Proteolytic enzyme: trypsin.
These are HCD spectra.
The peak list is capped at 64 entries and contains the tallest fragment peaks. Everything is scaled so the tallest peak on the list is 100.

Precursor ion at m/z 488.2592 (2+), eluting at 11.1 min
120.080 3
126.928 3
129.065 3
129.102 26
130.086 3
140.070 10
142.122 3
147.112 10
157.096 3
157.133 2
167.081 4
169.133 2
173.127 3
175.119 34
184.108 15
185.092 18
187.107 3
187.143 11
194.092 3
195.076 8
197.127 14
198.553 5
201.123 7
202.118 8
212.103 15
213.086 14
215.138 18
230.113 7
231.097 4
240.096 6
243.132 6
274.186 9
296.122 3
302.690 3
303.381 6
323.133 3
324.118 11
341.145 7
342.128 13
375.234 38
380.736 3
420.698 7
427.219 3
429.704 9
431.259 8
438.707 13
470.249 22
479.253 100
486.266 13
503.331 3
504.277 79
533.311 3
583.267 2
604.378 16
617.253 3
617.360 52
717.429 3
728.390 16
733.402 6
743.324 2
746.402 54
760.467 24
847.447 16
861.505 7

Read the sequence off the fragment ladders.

Taking the precursor at m/z 488.2592 with its charge of 2+, we get a neutral mass of 974.504 Da.

Take water plus a proton (19.018) as the start and read the y series from the C-terminus:
y1 175.119: +156.101 = R
y2 274.186: +99.067 = V
y3 375.234: +101.048 = T
y4 504.277: +129.043 = E
y5 617.360: +113.083 = L/I
y6 746.402: +129.042 = E
y7 847.447: +101.045 = T
From: last y ion; to: whole peptide (MH+); difference: 128.06 = Q

Peptide: QTEIETVR | calculated mass: 974.503 Da. The masses do not tell L from I, so that choice is not read from the ladders.

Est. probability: 0.99
Peak assignments: 173.13 is int TV-CO; 175.12 is y(1); 201.12 is int TV; 202.12 is a(2); 212.10 is b(2)-H2O; 213.09 is b(2)-NH3; 215.14 is int EI-CO; 230.11 is b(2); 231.10 is int TE; 243.13 is int EI; 274.19 is y(2); 341.15 is b(3)-H2O; 342.13 is b(3)-NH3; 375.23 is y(3); 479.25 is prec-H2O²⁺; 486.27 is y(4)-H2O; 504.28 is y(4); 583.27 is b(5)-H2O; 617.36 is y(5); 728.39 is y(6)-H2O; 746.40 is y(6); 847.45 is y(7)